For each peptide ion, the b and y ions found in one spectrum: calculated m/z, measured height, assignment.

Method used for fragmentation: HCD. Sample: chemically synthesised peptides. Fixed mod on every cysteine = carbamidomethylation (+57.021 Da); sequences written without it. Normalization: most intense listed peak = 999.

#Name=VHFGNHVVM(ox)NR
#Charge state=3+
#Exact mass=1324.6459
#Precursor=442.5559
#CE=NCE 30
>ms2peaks
mz: 175.119, int: 134 "y1"
mz: 237.135, int: 865 "b2"
mz: 289.162, int: 72 "y2"
mz: 317.671, int: 10 "y5^2"
mz: 346.667, int: 453 "b6^2"
mz: 384.203, int: 113 "b3"
mz: 386.200, int: 206 "y6^2"
mz: 396.201, int: 93 "b7^2"
mz: 436.197, int: 227 "y3"
mz: 443.222, int: 62 "y7^2"
mz: 471.732, int: 165 "y8^2"
mz: 535.266, int: 999 "y4"
mz: 545.267, int: 741 "y9^2"
mz: 555.267, int: 268 "b5"
mz: 613.796, int: 113 "y10^2"
mz: 634.334, int: 402 "y5"
mz: 692.326, int: 247 "b6"
mz: 771.393, int: 51 "y6"
mz: 885.436, int: 10 "y7"
mz: 942.457, int: 51 "y8"

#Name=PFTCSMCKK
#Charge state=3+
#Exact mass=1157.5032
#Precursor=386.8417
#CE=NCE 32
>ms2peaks
mz: 147.113, int: 519 "y1"
mz: 245.128, int: 599 "b2"
mz: 275.208, int: 529 "y2"
mz: 327.159, int: 50 "y5^2"
mz: 346.176, int: 350 "b3"
mz: 407.174, int: 380 "y6^2"
mz: 435.238, int: 999 "y3"
mz: 457.698, int: 340 "y7^2"
mz: 506.207, int: 120 "b4"
mz: 531.232, int: 170 "y8^2"
mz: 566.279, int: 420 "y4"
mz: 593.239, int: 40 "b5"
mz: 653.311, int: 839 "y5"
mz: 813.342, int: 809 "y6"
mz: 914.389, int: 400 "y7"

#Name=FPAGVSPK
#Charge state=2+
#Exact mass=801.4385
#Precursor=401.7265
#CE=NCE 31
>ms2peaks
mz: 147.113, int: 70 "y1"
mz: 244.166, int: 370 "y2"
mz: 245.128, int: 70 "b2"
mz: 316.166, int: 10 "b3"
mz: 328.192, int: 999 "y7^2"
mz: 331.198, int: 220 "y3"
mz: 430.266, int: 20 "y4"
mz: 487.287, int: 350 "y5"
mz: 558.325, int: 739 "y6"
mz: 655.377, int: 320 "y7"